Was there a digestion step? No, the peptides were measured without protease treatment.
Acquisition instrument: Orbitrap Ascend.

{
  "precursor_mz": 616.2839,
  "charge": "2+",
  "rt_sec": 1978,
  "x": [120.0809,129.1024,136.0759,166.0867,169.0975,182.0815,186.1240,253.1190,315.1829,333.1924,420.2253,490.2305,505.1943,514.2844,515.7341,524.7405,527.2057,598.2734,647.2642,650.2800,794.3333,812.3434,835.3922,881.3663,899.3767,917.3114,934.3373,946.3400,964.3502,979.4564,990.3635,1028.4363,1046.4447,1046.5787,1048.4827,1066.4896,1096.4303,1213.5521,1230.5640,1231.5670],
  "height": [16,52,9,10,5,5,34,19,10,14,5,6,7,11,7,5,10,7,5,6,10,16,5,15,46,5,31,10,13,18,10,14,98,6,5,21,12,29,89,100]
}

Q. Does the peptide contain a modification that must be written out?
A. None to report.

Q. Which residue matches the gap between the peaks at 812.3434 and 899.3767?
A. Observed difference: 87.0333. Matching residue: serine (S). Residue mass: 87.0320.

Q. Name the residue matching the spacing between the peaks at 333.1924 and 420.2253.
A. It works out to 87.0329, which fits serine (S) (residue mass 87.0320).

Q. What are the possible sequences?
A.
1. GKFSGKDDGSSF (prob. 0.99)

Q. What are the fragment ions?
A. precursor (1231.5670) | y10 (1046.4447) | y9 (899.3767) | b2 (186.1240) | b11 (1066.4896) | y2 (253.1190) | b10 (979.4564) | y8 (812.3434) | imm F (120.0809) | y9-H2O (881.3663) | y10-H2O (1028.4363) | b3 (333.1924) | y8-H2O (794.3333) | b3-H2O (315.1829) | y1 (166.0867) | b10^2+ (490.2305) | b4 (420.2253) | b2-NH3 (169.0975) | b8 (835.3922) | b11-H2O^2+ (524.7405)

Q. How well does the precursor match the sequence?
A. The calculated m/z is 616.2831, so the error is +1.3 ppm.